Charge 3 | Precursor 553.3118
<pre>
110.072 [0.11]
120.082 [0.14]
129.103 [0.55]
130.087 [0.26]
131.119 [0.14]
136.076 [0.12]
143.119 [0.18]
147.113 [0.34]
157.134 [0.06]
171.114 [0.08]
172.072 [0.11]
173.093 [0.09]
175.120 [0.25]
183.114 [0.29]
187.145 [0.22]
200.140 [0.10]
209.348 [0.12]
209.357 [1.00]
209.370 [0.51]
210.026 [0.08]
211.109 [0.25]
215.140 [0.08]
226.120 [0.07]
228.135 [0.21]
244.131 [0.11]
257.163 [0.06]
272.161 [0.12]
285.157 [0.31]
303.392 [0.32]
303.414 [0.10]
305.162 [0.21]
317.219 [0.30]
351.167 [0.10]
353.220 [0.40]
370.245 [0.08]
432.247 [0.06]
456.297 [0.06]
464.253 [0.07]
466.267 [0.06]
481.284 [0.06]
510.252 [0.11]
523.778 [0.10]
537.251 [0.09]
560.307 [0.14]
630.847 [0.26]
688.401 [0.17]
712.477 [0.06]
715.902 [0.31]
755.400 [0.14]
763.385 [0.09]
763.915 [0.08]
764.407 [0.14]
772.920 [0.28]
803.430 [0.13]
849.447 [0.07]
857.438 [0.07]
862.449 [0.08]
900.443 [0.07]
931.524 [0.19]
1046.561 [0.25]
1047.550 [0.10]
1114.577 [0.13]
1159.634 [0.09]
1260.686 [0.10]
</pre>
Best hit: LNGLTLDKDKQDGLK [near certain, 99%]
Elemental formula: C71H124N20O25 | Monoisotopic mass: 1656.9046 Da | Error: +5.4 ppm | Bonds covered: 13 of 14 | From protein: LD37516p (Dmel\CG11771, Q9VC06) | Position in protein: 181-195 | Species: Drosophila melanogaster | Stretches of unproven order: G13-L14
Fragment matches:
129.10: y1-H2O
147.11: y1
715.90: y13 2+
285.16: b3
317.22: y3
772.92: y14 2+
630.85: y11 2+
130.09: y1-NH3
1046.56: y9
211.11: b2-NH3
228.14: b2
931.52: y8
688.40: y6
560.31: y5
764.41: y14-NH3 2+
803.43: y7
272.16: internal-GLT
200.14: a2
523.78: y9 2+
1260.69: y11
1159.63: y10
763.92: y14-H2O 2+
432.25: y4
466.27: y8 2+
481.28: b5-H2O
257.16: a3

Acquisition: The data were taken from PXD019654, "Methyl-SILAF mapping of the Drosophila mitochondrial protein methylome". Sample source (organism): Drosophila melanogaster. The protease here was trypsin. The spectra were recorded with HCD fragmentation.